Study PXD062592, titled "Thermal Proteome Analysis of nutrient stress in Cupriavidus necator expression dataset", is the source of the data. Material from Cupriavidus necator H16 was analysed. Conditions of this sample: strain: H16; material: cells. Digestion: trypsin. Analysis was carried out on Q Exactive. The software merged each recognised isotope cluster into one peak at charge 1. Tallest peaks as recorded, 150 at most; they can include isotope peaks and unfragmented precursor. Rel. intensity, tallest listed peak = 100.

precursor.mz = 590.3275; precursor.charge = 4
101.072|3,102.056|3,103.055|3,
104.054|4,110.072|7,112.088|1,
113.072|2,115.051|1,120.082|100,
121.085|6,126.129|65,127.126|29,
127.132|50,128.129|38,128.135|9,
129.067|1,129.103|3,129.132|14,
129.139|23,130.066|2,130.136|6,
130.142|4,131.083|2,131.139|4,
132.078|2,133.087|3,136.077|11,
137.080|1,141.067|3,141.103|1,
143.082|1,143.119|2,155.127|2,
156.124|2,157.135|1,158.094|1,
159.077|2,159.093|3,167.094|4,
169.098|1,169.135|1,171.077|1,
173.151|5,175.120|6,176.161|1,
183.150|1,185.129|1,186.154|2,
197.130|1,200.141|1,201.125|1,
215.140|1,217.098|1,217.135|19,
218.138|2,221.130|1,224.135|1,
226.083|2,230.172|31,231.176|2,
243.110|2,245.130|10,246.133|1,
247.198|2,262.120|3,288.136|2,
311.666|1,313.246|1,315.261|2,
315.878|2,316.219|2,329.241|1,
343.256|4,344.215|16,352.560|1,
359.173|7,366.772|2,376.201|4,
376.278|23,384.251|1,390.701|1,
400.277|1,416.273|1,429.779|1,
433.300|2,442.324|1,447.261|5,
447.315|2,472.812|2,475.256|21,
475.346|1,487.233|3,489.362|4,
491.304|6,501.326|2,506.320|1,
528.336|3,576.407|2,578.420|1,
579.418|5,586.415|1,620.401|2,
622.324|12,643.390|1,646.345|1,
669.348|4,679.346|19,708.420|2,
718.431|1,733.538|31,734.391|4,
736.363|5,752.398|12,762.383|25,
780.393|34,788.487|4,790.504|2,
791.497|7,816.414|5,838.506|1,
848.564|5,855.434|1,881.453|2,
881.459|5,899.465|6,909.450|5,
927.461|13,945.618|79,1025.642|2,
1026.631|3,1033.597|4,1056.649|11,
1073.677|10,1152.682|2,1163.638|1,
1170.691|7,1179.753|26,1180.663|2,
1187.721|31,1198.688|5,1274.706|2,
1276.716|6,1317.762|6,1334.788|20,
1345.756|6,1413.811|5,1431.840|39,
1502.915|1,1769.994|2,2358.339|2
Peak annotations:
| m/z | ion |
|---|---|
| 376.278 | y1 |
| 733.538 | y2 |
| 848.564 | y3 |
| 945.618 | y4 |
| 315.878 | y4(3+) |
| 1073.677 | y5 |
| 1187.721 | y6 |
| 1334.788 | y7 |
| 1431.840 | y8 |
| 344.215 | b1 |
| 475.256 | b2 |
| 622.324 | b3 |
| 679.346 | b4 |
| 780.393 | b5 |
| 927.461 | b6 |
| 416.273 | y3-17(2+) |
| 1056.649 | y5-17 |
| 528.336 | y5-18(2+) |
| 1170.691 | y6-17 |
| 1317.762 | y7-17 |
| 762.383 | b5-18 |
| 909.450 | b6-18 |
| 316.219 | a1 |
| 447.261 | a2 |
| 752.398 | a5 |
| 899.465 | a6 |
| 131.083 | GT-28 internal |
| 141.067 | GT-18 internal |
| 159.077 | GT internal |
| 217.135 | FP-28 internal |
| 243.110 | NQ internal |
| 245.130 | FP internal |
| 262.120 | FN internal |
| 359.173 | PFN internal |
| 487.233 | PFNQ internal |
| 101.072 | immonium Q |
| 104.054 | immonium M |
| 120.082 | immonium F |
| 230.172 | whole tag |
| 126.129 | tag reporter |
| 127.126 | tag reporter |
| 127.132 | tag reporter |
| 128.129 | tag reporter |
| 128.135 | tag reporter |
| 129.132 | tag reporter |
| 129.139 | tag reporter |
| 130.136 | tag reporter |
| 130.142 | tag reporter |
| 131.139 | tag reporter |
| 121.085 | immonium F+i |
| 218.138 | FP-28 internal+i |
| 231.176 | whole tag+i |
| 246.133 | FP internal+i |
Sequence: (tmt)-NMFGTFPFNQPDK(tmt)K(tmt) - 99%
Monoisotopic mass: 2357.2811 Da
Share of listed intensity explained: 77%
From protein: Polyhydroxyalkanoate synthesis repressor PhaR (phaR, Q0KBP6)
Protein positions: 170-183
Species: Cupriavidus necator
Measured neutral mass: 2357.281 Da
Residues whose order the peaks leave open: none